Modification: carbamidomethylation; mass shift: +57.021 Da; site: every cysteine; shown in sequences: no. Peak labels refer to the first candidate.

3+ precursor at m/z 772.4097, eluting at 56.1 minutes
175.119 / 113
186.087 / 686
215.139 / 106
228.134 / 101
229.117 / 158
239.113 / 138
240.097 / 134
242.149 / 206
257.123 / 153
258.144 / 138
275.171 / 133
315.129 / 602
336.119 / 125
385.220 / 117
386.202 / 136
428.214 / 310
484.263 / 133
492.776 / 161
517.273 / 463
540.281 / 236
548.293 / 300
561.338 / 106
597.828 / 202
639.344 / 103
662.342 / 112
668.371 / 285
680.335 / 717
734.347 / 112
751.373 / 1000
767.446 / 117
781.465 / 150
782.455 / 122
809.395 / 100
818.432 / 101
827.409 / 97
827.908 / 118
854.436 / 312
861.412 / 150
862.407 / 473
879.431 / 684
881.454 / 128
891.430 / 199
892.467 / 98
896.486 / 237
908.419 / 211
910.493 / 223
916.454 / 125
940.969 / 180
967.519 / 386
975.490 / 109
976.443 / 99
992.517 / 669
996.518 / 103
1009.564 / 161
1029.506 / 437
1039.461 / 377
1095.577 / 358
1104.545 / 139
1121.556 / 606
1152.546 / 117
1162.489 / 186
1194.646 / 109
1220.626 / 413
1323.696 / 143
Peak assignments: y2 +QK 275.171, y4 +NQ 517.273, y5 +Y 680.335, y6 +A 751.373, y7 +Q 879.431, y8 +L 992.517, y9 +E 1121.556, y10 +V 1220.626, b2 +NA 186.087, b3 +E 315.129, b4 +I 428.214, b8 854.436, b9 +L 967.519, b9²⁺ 484.263, b10 +Q 1095.577, b10²⁺ 548.293, b11 +V 1194.646, b11²⁺ 597.828, b12 +E 1323.696, b12²⁺ 662.342, b15²⁺ +LQA 818.432, y2-NH3 258.144, y3-H2O 385.220, y3-NH3 386.202, y6-NH3 734.347, y7-NH3 862.407, y8-NH3 975.490, NL internal 228.134, VE internal 229.117, LQ internal 242.149, QQ internal 257.123, PSNLQ internal 540.281, PSNLQV internal 639.344
Putative peptide: NAEIKPSNLQVELQAYNQQK
Probability: 90%
Could also be: -
Modifications: none | Chemical formula: C100H163N29O34 | Theoretical neutral mass: 2314.1917 Da | Error: +6.7 ppm | Matched intensity: 68% | Residues the ladder does not order: N1-A2, K5-N8, N17-Q18, Q19-K20

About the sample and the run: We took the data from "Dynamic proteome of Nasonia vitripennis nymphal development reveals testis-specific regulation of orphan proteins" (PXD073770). This sample is of Nasonia vitripennis origin. Digestion protease: trypsin. Acquisition instrument: Q Exactive HF.